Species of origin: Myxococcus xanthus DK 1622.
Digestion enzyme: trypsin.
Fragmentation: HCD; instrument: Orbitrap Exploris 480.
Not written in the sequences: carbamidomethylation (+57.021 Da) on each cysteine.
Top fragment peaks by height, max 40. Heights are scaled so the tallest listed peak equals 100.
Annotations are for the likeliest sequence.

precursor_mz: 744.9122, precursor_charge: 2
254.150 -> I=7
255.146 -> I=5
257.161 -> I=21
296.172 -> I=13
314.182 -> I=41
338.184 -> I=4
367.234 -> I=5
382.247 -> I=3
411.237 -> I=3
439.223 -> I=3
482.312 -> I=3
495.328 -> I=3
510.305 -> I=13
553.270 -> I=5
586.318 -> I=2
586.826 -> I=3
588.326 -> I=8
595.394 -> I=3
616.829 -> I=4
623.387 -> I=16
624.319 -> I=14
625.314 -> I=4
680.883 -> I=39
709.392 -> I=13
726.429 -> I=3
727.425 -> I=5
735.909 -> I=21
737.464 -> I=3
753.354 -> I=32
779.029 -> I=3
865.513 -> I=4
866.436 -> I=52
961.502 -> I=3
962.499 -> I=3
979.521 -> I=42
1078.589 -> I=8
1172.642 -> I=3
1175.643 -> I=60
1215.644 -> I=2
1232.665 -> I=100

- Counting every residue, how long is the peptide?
  14 amino acid residues.

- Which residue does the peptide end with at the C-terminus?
  Residue: arginine (R).

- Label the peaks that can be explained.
  y11 (1232.665) | y10 (1175.643) | y7 (866.436) | y8 (979.521) | b4 (314.182) | y12(2+) (680.883) | y6 (753.354) | p-H2O(2+) (735.909) | b3 (257.161) | b7 (623.387) | b4-H2O (296.172) | b6 (510.305) | y13(2+) (709.392) | y9 (1078.589) | y10(2+) (588.326) | GPV internal (254.150) | y4 (553.270) | GPVL internal (367.234) | b9 (865.513) | y11(2+) (616.829) | y2 (338.184) | a6 (482.312) | y8-NH3 (962.499) | b5 (411.237) | y8-H2O (961.502) | KGPV internal (382.247) | a7 (595.394) | y11-NH3 (1215.644)

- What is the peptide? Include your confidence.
  AGKGPVLLEANTYR, 0.99

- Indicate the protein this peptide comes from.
  Pyruvate dehydrogenase E1 component subunit alpha (pdhA, Q1D8Y8), residues 244 to 257.

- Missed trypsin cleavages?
  1, namely after K3.